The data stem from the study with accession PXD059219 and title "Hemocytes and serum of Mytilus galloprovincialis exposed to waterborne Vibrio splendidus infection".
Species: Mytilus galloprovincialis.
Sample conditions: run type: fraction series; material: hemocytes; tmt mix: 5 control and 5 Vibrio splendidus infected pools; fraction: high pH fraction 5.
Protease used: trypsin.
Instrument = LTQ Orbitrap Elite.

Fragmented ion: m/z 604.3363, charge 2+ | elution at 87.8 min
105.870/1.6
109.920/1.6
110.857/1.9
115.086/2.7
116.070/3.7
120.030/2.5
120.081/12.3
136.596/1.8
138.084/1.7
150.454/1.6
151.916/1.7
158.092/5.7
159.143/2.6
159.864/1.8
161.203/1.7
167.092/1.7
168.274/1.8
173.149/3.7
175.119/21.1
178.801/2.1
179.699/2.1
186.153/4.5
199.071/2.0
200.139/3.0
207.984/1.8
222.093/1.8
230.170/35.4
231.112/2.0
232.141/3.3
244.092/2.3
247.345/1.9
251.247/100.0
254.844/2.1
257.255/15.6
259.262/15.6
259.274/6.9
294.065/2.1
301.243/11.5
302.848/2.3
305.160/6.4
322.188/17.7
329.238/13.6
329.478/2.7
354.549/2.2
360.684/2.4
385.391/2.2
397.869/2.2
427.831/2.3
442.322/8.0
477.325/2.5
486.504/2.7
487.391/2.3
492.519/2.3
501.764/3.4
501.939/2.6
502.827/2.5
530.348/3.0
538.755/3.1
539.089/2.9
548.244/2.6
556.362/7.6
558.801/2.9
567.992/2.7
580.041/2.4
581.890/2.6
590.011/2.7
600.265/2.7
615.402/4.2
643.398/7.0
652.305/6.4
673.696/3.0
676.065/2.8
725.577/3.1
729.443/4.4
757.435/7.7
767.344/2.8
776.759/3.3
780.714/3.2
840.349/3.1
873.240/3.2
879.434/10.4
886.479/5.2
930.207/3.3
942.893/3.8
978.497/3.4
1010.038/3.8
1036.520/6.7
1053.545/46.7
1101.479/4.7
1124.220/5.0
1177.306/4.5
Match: [TMT6plex]-VLNSNEFR
Estimated confidence: high
Formula: C50[13C]4H87N14[15N]O16; Mass error: +1.7 ppm; Source protein: Farnesoic acid O-methyl transferase domain-containing protein (MGAL_10B039842, A0A8B6GQH3); Neutral mass: 1206.658 Da
Matched peaks: 175.119 [y1]; 322.188 [y2]; 652.305 [y5]; 879.434 [y7]; 329.238 [b1]; 442.322 [b2]; 556.362 [b3]; 643.398 [b4]; 757.435 [b5]; 886.479 [b6]; 158.092 [y1-NH3]; 305.160 [y2-NH3]; 548.244 [y4-NH3]; 301.243 [a1]; 615.402 [a4]; 729.443 [a5]; 120.081 [Imm-F]; 230.170 [tag ion]